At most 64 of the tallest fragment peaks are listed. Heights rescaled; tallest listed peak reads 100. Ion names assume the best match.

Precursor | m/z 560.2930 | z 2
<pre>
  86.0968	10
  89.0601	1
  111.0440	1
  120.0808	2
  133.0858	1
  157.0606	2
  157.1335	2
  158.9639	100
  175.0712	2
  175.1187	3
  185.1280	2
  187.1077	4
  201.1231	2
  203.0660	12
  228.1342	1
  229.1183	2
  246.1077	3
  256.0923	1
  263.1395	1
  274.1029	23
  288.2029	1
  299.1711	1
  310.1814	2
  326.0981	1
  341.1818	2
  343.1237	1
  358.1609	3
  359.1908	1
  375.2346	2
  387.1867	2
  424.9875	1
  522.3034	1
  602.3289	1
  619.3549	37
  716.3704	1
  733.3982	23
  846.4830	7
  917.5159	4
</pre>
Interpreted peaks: 175.1187 [y1+ +R] | 288.2029 [y2+ +I] | 375.2346 [y3+ +S] | 522.3034 [y4+ +F] | 619.3549 [y5+ +P] | 310.1814 [y5++] | 733.3982 [y6+ +N] | 846.4830 [y7+ +L] | 917.5159 [y8+ +A] | 203.0660 [b2+ +SD] | 274.1029 [b3+ +A] | 387.1867 [b4+ +L] | 602.3289 [y5-NH3+] | 716.3704 [y6-NH3+] | 256.0923 [b3-H2O+] | 175.0712 [a2+] | 246.1077 [a3+] | 359.1908 [a4+] | 157.1335 [internal AL-CO] | 185.1280 [internal AL] | 201.1231 [internal SI] | 228.1342 [internal LN] | 299.1711 [internal ALN] | 86.0968 [Imm-L/I] | 120.0808 [Imm-F]
Candidate peptides: {"SDALNPFSIR": "firm, 99%"}
Modifications: none | Molecular formula: C49H78N14O16 | Calculated monoisotopic mass: 1118.5720 Da | Intensity explained: 55% | Protein: Peptide/opine/nickel ABC uptake transporter, substrate-binding protein (NCAV_0776, A0A2K5AQR5) | Location: 110-119 | Taxon: Candidatus Nitrosocaldus

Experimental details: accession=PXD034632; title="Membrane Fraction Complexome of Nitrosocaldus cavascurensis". The sample is from Candidatus Nitrosocaldus cavascurensis. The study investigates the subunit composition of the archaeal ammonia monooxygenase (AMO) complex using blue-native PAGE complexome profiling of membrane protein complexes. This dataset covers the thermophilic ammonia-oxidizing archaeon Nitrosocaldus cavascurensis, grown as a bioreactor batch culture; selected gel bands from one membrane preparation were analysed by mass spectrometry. Digested with trypsin. For these measurements the instrument was Q Exactive HF. Peaks come from MaxQuant's processed lists, in which most multiply charged fragments are given as 1+.